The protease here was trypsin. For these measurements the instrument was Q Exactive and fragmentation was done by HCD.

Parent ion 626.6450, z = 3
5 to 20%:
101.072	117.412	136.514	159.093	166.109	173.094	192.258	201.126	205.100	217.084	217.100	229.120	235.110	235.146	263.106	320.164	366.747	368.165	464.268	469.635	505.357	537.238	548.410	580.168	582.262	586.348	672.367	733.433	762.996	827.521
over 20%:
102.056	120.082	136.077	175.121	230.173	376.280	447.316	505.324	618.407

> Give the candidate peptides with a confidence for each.
FGYVDFESAEDLEK(+229.16), 0.99

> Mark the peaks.
376.280 y1+; 505.324 y2+; 618.407 y3+; 733.433 y4+; 205.100 b2+; 368.165 b3+; 582.262 b5+; 201.126 DL-CO internal; 217.084 ES internal; 229.120 DL internal; 235.110 DF-CO internal; 263.106 DF internal; 320.164 GYV internal; 102.056 immonium E; 120.082 immonium F; 136.077 immonium Y; 230.173 tag ion

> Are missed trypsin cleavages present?
No.

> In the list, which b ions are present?
b2, b3 and b5.